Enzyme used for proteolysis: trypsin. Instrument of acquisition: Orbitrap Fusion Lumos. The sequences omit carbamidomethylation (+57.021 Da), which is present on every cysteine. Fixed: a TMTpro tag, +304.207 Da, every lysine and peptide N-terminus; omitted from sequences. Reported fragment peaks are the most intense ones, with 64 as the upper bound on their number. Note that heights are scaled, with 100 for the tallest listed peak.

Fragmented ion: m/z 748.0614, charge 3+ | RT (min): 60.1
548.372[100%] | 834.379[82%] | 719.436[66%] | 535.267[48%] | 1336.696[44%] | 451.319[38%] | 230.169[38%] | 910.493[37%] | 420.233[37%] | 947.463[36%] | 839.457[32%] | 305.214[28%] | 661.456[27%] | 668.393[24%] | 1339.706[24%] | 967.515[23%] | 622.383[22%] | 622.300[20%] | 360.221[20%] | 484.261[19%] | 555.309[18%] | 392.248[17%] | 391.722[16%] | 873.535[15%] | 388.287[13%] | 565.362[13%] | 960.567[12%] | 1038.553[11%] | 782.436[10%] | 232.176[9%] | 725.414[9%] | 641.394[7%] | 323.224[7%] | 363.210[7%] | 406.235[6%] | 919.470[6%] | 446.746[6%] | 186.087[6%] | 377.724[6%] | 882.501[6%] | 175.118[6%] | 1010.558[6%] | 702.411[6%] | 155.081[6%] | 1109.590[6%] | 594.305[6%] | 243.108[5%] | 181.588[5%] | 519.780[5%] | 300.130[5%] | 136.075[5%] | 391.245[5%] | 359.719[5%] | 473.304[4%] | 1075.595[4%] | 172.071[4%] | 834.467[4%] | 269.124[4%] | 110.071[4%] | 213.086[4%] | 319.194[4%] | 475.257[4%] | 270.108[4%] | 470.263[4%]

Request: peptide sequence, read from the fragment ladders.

For precursor m/z 748.0614 and charge 3+: neutral mass 2241.162 Da.

Reading the y ions from the C-terminus, with water plus a proton (19.018) as the start:
y1 451.319: +432.301 = K(+304.21)
y2 565.362: +114.043 = N
y3 622.383: +57.021 = G
y4 719.436: +97.053 = P
y5 834.467: +115.031 = D
From the last y ion to the intact peptide (MH+): 1407.70 = residues left unassigned

b series from the N-terminal end, starting value H+ (1.007):
b1 392.248: +391.241 = S with the terminal +304.21
b2 555.309: +163.061 = Y
b3 668.393: +113.084 = L/I
b4 725.414: +57.021 = G
b5 782.436: +57.022 = G
b6 839.457: +57.021 = G
b7 910.493: +71.036 = A
b8 967.515: +57.022 = G
b9 1038.553: +71.038 = A
b10 1109.590: +71.037 = A

Between the cleavages of b 1109.590 and y 834.467, by the precursor mass: 299.12 = residues left unassigned

Putting the steps together: SYLGGGAGAA[299.12]DPGNK. This is not a full sequence. L = Leu or Ile.

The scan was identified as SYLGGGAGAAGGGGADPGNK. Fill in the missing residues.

Gap 299.12 -> GGGGA (299.123)
The whole peptide comes to 2241.164 Da, against 2241.162 measured.

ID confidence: 0.99
Fragment ions:
451.319	y1
565.362	y2
622.383	y3
719.436	y4
360.221	y4²⁺
834.467	y5
392.248	b1
555.309	b2
668.393	b3
725.414	b4
782.436	b5
839.457	b6
910.493	b7
967.515	b8
1038.553	b9
1109.590	b10
702.411	y4-NH3
594.305	y11-NH3²⁺
882.501	a7
1010.558	a9
172.071	int(GGG)
186.087	int(GGA)
243.108	int(GGGA)
269.124	int(PGN)
270.108	int(DPG)
136.075	immonium Y
305.214	intact tag
Another precursor seems to contribute: DDSPDLPK (2+), giving b2 535.267, y2 548.372, b3 622.300, y3 661.456, b5 834.379, y5 873.535, b6 947.463, y6 960.567, y7 1075.595